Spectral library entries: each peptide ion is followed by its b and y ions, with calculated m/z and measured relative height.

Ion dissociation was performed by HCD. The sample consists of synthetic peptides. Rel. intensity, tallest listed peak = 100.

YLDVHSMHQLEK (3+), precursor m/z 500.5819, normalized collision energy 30
147.113	12	y1
276.155	9	y2
277.155	12	b2
327.682	3	y5(2+)
389.239	8	y3
392.182	6	b3
436.718	4	y7(2+)
492.224	3	b8(2+)
505.248	58	y8(2+)
517.298	8	y4
554.782	30	y9(2+)
556.253	5	b9(2+)
612.296	100	y10(2+)
612.795	35	b10(2+)
654.357	11	y5
668.838	71	y11(2+)
785.397	9	y6
872.429	36	y7
1009.488	9	y8

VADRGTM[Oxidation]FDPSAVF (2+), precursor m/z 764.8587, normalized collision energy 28
166.086	16	y1
171.113	10	b2
265.155	41	y2
286.140	1	b3
336.192	2	y3
374.176	2	b7(2+)
442.241	3	b4
505.224	51	b9(2+)
520.277	23	y5
553.750	13	b10(2+)
597.266	37	b11(2+)
600.310	5	b6
632.785	68	b12(2+)
635.304	2	y6
682.319	25	b13(2+)
747.345	11	b7
894.414	14	b8
1009.441	100	b9
1106.494	2	b10
1193.526	11	b11
1264.563	64	b12
1363.631	5	b13

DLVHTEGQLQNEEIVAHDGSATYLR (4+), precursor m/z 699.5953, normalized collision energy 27
229.118	11	b2
288.203	2	y2
440.712	16	b8(2+)
441.719	2	y8(2+)
451.266	4	y3
465.246	7	b4
497.254	16	b9(2+)
510.249	12	y9(2+)
545.767	18	y10(2+)
552.314	5	y4
558.941	1	y15(3+)
561.283	6	b10(2+)
566.293	5	b5
595.302	27	y11(2+)
601.627	6	y16(3+)
618.304	9	b11(2+)
623.351	4	y5
639.322	7	y17(3+)
651.844	29	y12(2+)
682.826	13	b12(2+)
695.336	21	b6
710.383	4	y6
716.365	50	y13(2+)
752.357	11	b7
767.405	11	y7
780.886	34	y14(2+)
823.398	2	y22(3+)
837.908	100	y15(2+)
853.423	4	b15(2+)
880.416	90	b8
882.432	23	y8
901.937	33	y16(2+)
958.479	13	y17(2+)
993.500	32	b9
1019.490	12	y9
1090.528	13	y10
1121.559	12	b10
1189.596	7	y11

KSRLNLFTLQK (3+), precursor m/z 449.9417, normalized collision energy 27
147.113	21	y1
275.171	7	y2
300.185	2	b5(2+)
318.689	5	y5(2+)
356.727	7	b6(2+)
388.255	7	y3
430.261	9	b7(2+)
480.785	19	b8(2+)
489.303	33	y4
537.327	21	b9(2+)
566.846	5	y9(2+)
599.362	2	b5
601.356	16	b10(2+)
610.362	100	y10(2+)
636.372	21	y5
712.446	5	b6
749.456	2	y6
859.515	2	b7
1073.647	5	b9

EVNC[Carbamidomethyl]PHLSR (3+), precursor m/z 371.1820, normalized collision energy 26
175.119	9	y1
229.118	2	b2
256.651	49	y4(2+)
262.151	17	y2
305.177	67	y5(2+)
375.235	38	y3
385.192	36	y6(2+)
425.697	9	b7(2+)
442.214	34	y7(2+)
491.748	3	y8(2+)
512.294	32	y4
609.347	100	y5
769.377	3	y6

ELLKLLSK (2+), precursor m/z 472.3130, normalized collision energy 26
147.113	30	y1
234.145	38	y2
243.134	37	b2
294.708	1	y5(2+)
347.229	20	y3
351.250	20	y6(2+)
356.218	5	b3
407.792	28	y7(2+)
460.313	43	y4
484.313	4	b4
588.408	53	y5
597.397	5	b5
701.492	100	y6
710.481	10	b6
797.513	11	b7
814.576	4	y7

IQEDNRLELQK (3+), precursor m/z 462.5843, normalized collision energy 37
147.113	100	y1
242.150	55	b2
259.153	11	y4(2+)
275.171	24	y2
371.193	3	b3
378.685	1	b6(2+)
388.255	29	y3
393.745	2	y6(2+)
450.767	47	y7(2+)
508.280	15	y8(2+)
517.298	10	y4
572.801	27	y9(2+)
620.320	14	b10(2+)
630.382	8	y5
636.831	18	y10(2+)
756.363	10	b6
786.483	2	y6
900.526	13	y7
998.490	59	b8
1015.553	19	y8
1144.596	10	y9

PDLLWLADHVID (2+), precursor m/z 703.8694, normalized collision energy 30
213.087	74	b2
247.129	10	y2
326.171	100	b3
439.255	28	b4
483.256	8	y4
531.274	50	b9(2+)
580.809	19	b10(2+)
598.283	6	y5
625.334	15	b5
669.320	12	y6
738.419	6	b6
782.404	21	y7
809.456	5	b7
924.483	12	b8
968.484	33	y8
1061.542	10	b9
1081.568	12	y9
1160.610	8	b10
1194.652	6	y10
1309.679	8	y11

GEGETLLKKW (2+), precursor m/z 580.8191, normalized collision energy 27
187.071	58	b2
205.097	50	y1
244.093	18	b3
333.192	41	y2
373.135	15	b4
394.755	6	y6(2+)
459.276	9	y7(2+)
461.287	26	y3
474.183	4	b5
478.774	17	b9(2+)
487.787	100	y8(2+)
552.308	15	y9(2+)
574.371	31	y4
587.267	16	b6
687.455	22	y5
700.351	18	b7
788.503	48	y6
828.446	10	b8
917.545	6	y7
956.541	47	b9
974.567	64	y8

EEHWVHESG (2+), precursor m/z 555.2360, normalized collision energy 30
163.071	27	y2
259.092	8	b2
292.114	15	y3
396.151	45	b3
409.683	67	b6(2+)
426.193	100	y7(2+)
429.173	53	y4
474.204	68	b7(2+)
490.715	15	y8(2+)
517.720	32	b8(2+)
528.241	28	y5
582.231	22	b4
681.299	27	b5
714.321	40	y6
818.358	23	b6
851.379	18	y7
947.401	3	b7